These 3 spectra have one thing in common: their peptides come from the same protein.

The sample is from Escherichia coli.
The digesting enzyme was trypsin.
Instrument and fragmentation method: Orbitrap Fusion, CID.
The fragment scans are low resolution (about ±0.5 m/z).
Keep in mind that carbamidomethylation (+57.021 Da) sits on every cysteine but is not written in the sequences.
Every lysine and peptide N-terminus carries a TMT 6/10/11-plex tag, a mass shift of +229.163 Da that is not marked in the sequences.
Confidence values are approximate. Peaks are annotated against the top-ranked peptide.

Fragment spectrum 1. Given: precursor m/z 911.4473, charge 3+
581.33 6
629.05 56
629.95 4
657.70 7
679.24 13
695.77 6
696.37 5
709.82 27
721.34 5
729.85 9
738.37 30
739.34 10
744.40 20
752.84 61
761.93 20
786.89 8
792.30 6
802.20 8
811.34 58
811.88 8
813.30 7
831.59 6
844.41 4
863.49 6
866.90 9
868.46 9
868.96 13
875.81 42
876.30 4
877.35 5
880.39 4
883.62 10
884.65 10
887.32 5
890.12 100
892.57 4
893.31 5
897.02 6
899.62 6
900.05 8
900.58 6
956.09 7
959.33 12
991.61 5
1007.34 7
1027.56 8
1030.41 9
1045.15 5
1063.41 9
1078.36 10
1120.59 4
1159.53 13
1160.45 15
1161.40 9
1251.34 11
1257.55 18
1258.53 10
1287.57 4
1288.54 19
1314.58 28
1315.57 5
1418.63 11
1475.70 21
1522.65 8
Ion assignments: 1063.41 = y10, 1160.45 = y11 +P, 1257.55 = y12 +P, 629.05 = y12(2+), 1314.58 = y13 +G, 657.70 = y13(2+), 581.33 = b3 +ITH, 1027.56 = b7, 1418.63 = b10 +NNY, 709.82 = b10(2+), 1475.70 = b11 +G, 738.37 = b11(2+), 786.89 = b12(2+) +P, 956.09 = b16(2+), 991.61 = b17(2+) +A, 1120.59 = b19(2+) +EE, 1251.34 = b21(2+) +NF, 844.41 = y16-H2O(2+), 729.85 = b11-NH3(2+) or b11-H2O(2+), 1161.40 = y11+i, 1258.53 = y12+i, 1315.57 = y13+i
Putative IDs:
* ITHFDLANNYGPPPGSAEENFGR	0.99

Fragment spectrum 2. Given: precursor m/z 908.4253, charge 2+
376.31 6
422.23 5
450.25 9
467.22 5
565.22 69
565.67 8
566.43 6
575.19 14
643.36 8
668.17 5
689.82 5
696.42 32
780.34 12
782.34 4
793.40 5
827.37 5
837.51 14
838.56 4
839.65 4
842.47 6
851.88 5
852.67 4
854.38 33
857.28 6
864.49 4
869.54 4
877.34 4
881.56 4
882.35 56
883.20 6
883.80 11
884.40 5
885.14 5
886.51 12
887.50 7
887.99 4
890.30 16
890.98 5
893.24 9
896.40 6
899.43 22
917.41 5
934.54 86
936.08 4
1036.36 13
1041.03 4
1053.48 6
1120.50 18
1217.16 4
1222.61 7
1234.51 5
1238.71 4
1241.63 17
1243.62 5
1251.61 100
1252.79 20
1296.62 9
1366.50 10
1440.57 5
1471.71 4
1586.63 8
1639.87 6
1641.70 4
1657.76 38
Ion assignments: 376.31 = y4, 780.34 = y8, 837.51 = y9 +G, 934.54 = y10 +P, 1120.50 = y11 +W, 1251.61 = y12 +M, 1366.50 = y13 +D, 450.25 = b2 +GY, 565.22 = b3 +D, 696.42 = b4 +M, 882.35 = b5 +W, 1036.36 = b7 +PG, 1296.62 = b9 +PY, 1440.57 = b11 +GS, 1641.70 = b14 +GGS, 917.41 = y10-NH3, 1234.51 = y12-NH3, 864.49 = b5-H2O, 422.23 = a2, 668.17 = a4, 854.38 = a5, 899.43 = prec-H2O(2+), 838.56 = y9+i, 883.20 = b5+i, 1252.79 = y12+i
Putative IDs:
* GYDMWPGPYGSGGSR	0.99

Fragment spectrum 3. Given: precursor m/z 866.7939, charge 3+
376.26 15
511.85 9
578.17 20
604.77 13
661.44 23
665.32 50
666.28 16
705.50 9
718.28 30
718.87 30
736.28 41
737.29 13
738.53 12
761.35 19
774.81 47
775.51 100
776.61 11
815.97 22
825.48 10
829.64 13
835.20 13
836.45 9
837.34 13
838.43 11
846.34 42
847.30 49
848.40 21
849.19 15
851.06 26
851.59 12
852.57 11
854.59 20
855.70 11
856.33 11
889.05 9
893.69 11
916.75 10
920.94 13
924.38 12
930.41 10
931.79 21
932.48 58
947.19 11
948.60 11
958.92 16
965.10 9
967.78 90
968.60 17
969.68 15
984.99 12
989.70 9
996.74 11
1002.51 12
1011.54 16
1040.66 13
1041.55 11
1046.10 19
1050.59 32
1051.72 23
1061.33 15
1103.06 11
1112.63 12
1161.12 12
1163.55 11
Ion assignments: 376.26 = y1 +K, 578.17 = y3 +SD, 665.32 = y4 +S, 736.28 = y5 +A, 1050.59 = y7 +WQ, 1163.55 = y8 +L, 846.34 = y13(2+), 836.45 = b5, 511.85 = b7(2+) +AD, 604.77 = b9(2+) +GE, 661.44 = b10(2+) +L, 718.87 = b11(2+) +N, 774.81 = b12(2+) +L, 932.48 = b14(2+) +WQ, 967.78 = b15(2+) +A, 666.28 = y4+i, 737.29 = y5+i, 1051.72 = y7+i
Putative IDs:
* IDQHIADGELNLWQASSDK	0.99

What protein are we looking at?
L-glyceraldehyde 3-phosphate reductase (gpr, Q8X529).

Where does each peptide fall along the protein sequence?
ITHFDLANNYGPPPGSAEENFGR (57-79), GYDMWPGPYGSGGSR (99-113), IDQHIADGELNLWQASSDK (328-346).

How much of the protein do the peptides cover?
Of the 346 residues in the protein, the peptides cover 57, or 16%.